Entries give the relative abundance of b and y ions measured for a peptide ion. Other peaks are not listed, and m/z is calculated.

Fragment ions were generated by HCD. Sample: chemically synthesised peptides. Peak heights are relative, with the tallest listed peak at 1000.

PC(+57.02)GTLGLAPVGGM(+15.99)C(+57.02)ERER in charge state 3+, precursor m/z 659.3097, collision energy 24
175.12=29 y1
230.63=23 y3++
258.09=355 b2
315.11=64 b3
416.16=115 b4
529.24=104 b5
586.27=21 b6
603.77=134 y10++
639.29=189 y11++
695.83=99 y12++
699.35=31 b7
724.34=747 y13++
770.39=30 b8
780.88=357 y14++
831.41=134 y15++
859.92=1000 y16++
901.41=22 b17++
939.93=473 y17++

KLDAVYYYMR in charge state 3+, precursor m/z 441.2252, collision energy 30
175.12=285 y1
235.12=19 y3++
242.19=30 b2
306.16=224 y2
316.65=22 y4++
357.21=37 b3
428.25=201 b4
469.22=1000 y3
527.32=468 b5
632.29=874 y4
690.38=228 b6
795.35=367 y5
853.45=23 b7

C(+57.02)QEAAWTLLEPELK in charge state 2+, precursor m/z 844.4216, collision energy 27
147.11=42 y1
260.20=114 y2
289.10=582 b2
389.24=22 y3
418.14=489 b3
486.29=1000 y4
489.18=336 b4
560.21=262 b5
564.82=7 y9++
615.33=289 y5
728.42=245 y6
746.29=104 b6
841.50=255 y7
847.34=55 b7
942.55=575 y8
960.42=44 b8
1073.51=48 b9
1128.63=672 y9
1199.67=473 y10
1202.55=63 b10
1270.70=349 y11
1399.75=388 y12
1527.81=7 y13
1541.73=7 b13

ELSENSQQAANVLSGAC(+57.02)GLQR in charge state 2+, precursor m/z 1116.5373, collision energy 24
175.12=184 y1
243.13=20 b2
303.18=201 y2
330.17=18 b3
416.26=48 y3
459.21=32 b4
473.28=245 y4
573.25=61 b5
633.31=388 y5
660.28=59 b6
704.35=138 y6
722.87=7 y14++
761.37=567 y7
786.90=24 y15++
788.34=89 b7
830.42=30 y16++
848.40=1000 y8
887.44=64 y17++
916.40=142 b8
951.96=44 y18++
961.49=919 y9
987.44=186 b9
995.47=135 y19++
1058.47=130 b10
1060.56=254 y10
1172.52=88 b11
1174.60=507 y11
1245.64=447 y12
1271.59=255 b12
1316.67=409 y13
1384.67=100 b13
1444.73=247 y14
1471.70=41 b14
1528.72=9 b15
1572.79=85 y15
1599.76=35 b16
1659.82=76 y16
1759.79=19 b17
1773.87=28 y17
1816.81=8 b18
1902.91=7 y18

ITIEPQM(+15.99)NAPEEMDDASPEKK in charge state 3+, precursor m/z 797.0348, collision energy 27
147.11=17 y1
215.14=293 b2
275.21=56 y2
328.22=27 b3
330.19=13 y6++
387.70=9 y7++
404.25=4 y3
445.22=8 y8++
457.27=134 b4
501.30=99 y4
510.74=12 y9++
554.32=3 b5
575.26=16 y10++
588.34=50 y5
639.78=2 y11++
659.37=67 y6
682.38=9 b6
688.31=154 y12++
723.82=23 y13++
774.40=60 y7
780.85=26 y14++
829.41=11 b7
854.36=53 y15++
889.43=75 y8
918.39=24 y16++
943.46=15 b8
966.92=1000 y17++
1014.49=27 b9
1020.47=52 y9
1031.44=129 y18++
1087.98=122 y19++
1138.51=58 y20++
1149.51=34 y10
1240.59=2 b11
1278.55=12 y11
1369.63=6 b12
1375.60=204 y12
1446.64=20 y13
1560.68=19 y14
1707.72=10 y15
1932.83=2 y17

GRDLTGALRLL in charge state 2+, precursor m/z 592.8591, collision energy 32
132.10=70 y1
214.13=224 b2
245.19=180 y2
329.16=313 b3
336.18=54 b7++
442.24=50 b4
470.77=1000 b9++
486.30=142 y9++
514.37=87 y4
527.31=209 b10++
564.35=63 y10++
585.41=49 y5
600.31=43 b6
642.43=511 y6
671.35=337 b7
743.48=552 y7
784.43=256 b8
856.56=478 y8
971.59=627 y9